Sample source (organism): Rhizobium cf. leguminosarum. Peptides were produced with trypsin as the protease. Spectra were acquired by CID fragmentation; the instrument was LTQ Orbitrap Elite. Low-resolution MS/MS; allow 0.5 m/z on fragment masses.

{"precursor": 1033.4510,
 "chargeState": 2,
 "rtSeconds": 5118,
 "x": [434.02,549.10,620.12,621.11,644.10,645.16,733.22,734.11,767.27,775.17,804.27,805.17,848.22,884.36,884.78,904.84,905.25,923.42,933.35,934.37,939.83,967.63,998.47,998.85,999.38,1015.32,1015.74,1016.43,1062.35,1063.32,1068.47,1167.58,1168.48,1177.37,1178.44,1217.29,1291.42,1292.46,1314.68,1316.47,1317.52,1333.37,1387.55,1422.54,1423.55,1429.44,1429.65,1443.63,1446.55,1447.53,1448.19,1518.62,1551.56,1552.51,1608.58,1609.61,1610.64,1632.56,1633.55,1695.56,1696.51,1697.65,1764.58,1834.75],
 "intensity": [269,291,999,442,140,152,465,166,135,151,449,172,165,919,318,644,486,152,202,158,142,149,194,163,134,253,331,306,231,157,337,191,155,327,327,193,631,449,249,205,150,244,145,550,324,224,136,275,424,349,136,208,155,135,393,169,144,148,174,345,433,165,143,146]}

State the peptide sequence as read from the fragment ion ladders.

Converting the precursor at m/z 1033.4510 (2+) to neutral mass gives 2064.887 Da.

y-ion series, C-terminus onward, starting at 19.018 (water plus a proton):
y? 434.02: +415.00 = an open gap
y? 549.10: +115.08 = D
y? 620.12: +71.02 = A
y? 733.22: +113.10 = L/I
y? 804.27: +71.05 = A
y? 933.35: +129.08 = E
y? 1062.35: +129.00 = E
y? 1177.37: +115.02 = D
y? 1291.42: +114.05 = N
y? 1422.54: +131.12 = M
y? 1551.56: +129.02 = E
y? 1608.58: +57.02 = G
y? 1695.56: +86.98 = S
From the last y ion to the intact peptide (MH+): 370.33 = an open gap

b ions: N-terminus first, starting mass one proton (1.007):
b? 644.10: +643.09 = an open gap
b? 775.17: +131.07 = M
b? 1333.37: +558.20 = an open gap
b? 1446.55: +113.18 = L/I
b? 1632.56: +186.01 = possibly W, or A + D, or E + G, or S + V (order not shown)
b? 1834.75: +202.19 = possibly A + M, or D + S, or T + T (order not shown)
The whole peptide (MH+ - H2O) lies 213.13 above the last b ion, matching possibly G + R, or N + V (order not shown)

Reading, N- to C-terminus: [370.33]SGEMNDEEALAD[202.19][213.13] (unresolved stretches are given as masses). L = Leu or Ile.

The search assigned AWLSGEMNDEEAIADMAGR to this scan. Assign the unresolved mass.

AWL weighs 370.200, for the gap of 370.33.
MA weighs 202.078, for the gap of 202.19.
GR weighs 213.123, for the gap of 213.13.
The whole peptide comes to 2064.888 Da, against 2064.887 measured.

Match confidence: almost certain, 99%
Peak annotations: 434.02 [y4], 549.10 [y5], 620.12 [y6], 621.11 [y6 isotope], 644.10 [b6], 733.22 [y7], 734.11 [y7 isotope], 767.27 [y14-H2O++], 775.17 [b7], 804.27 [y8], 805.17 [y8 isotope], 848.22 [y16++], 904.84 [y17++], 933.35 [y9], 1062.35 [y10], 1063.32 [y10 isotope], 1177.37 [y11], 1291.42 [y12], 1292.46 [y12 isotope], 1316.47 [b12-NH3], 1317.52 [b12-NH3 isotope], 1333.37 [b12], 1422.54 [y13], 1423.55 [y13 isotope], 1429.44 [b13-NH3], 1446.55 [b13], 1447.53 [b13 isotope], 1551.56 [y14], 1552.51 [y14 isotope], 1608.58 [y15], 1609.61 [y15 isotope], 1632.56 [b15], 1633.55 [b15 isotope], 1695.56 [y16], 1696.51 [y16 isotope], 1834.75 [b17]